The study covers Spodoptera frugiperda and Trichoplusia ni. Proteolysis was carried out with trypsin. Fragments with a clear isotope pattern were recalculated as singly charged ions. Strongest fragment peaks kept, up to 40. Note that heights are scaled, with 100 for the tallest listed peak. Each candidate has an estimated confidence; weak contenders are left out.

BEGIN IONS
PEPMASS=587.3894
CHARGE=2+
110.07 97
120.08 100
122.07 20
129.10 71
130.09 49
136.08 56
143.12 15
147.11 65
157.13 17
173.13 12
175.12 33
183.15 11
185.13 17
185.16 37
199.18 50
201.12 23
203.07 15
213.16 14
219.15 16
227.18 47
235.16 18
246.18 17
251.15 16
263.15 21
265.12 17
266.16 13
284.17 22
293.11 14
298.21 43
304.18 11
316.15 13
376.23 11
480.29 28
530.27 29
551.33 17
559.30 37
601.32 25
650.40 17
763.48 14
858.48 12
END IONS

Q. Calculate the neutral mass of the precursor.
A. In daltons, 1172.764, from (m/z − 1.00728) × 2.

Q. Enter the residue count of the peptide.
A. Residues: 11.

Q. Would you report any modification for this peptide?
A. Modifications to report: none.

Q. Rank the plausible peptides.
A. LLALLVAPVHK
Chance of being right: 0.99

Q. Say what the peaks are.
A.
imm. H: 110.07
y1-H2O: 129.10
y1: 147.11
a2: 199.18
y1-NH3: 130.09
b2: 227.18
b3: 298.21
y4: 480.29
y2: 284.17
y5: 551.33
y6: 650.40
y7: 763.48
y2-H2O: 266.16

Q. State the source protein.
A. Cullin-associated NEDD8-dissociated protein 1 (LOC118274220, A0A2H1WDM1, Spodoptera frugiperda), residues 788 to 798.

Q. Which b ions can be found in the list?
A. b2 and b3.